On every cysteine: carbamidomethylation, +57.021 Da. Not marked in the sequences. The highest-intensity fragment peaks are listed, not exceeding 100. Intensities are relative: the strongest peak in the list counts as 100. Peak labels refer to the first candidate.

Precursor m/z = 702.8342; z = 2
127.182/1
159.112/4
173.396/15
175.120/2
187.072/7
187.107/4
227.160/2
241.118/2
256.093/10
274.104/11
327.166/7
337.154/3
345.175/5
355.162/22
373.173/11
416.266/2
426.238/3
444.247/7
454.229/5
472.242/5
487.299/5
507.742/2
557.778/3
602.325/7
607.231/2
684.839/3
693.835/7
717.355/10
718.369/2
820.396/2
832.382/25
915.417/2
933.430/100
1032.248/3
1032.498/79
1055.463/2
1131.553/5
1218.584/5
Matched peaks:
mz,ion
175.12,y1
416.27,y3
487.30,y4
602.33,y5
717.36,y6
832.38,y7
933.43,y8
1032.50,y9
187.07,b2
274.10,b3
373.17,b4
472.24,b5
915.42,y8-H2O
507.74,y9-H2O++
557.78,y10-NH3++
256.09,b3-H2O
355.16,b4-H2O
454.23,b5-H2O
345.18,a4
444.25,a5
693.84,prec-H2O++
159.11,internal SV-CO
187.11,internal SV
Leading candidate: GESVVTDDDAQLR (prob. 0.99)
Modified residues: none; Formula: C56H93N17O25; Calculated mass: 1403.6529 Da; Error: +0.7 ppm; Bonds covered: 10 of 12; Organism: Ferrimicrobium acidiphilum; Neutral mass: 1403.654 Da

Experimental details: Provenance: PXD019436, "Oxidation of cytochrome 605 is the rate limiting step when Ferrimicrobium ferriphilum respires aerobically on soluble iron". Taxonomy: Ferrimicrobium acidiphilum DSM 19497. Experimental condition: run type: fraction series; strain: DSM 19497; material: cells; fraction: basic reverse phase fraction 11. Protein cleavage by trypsin. Instrument: Orbitrap Fusion, HCD.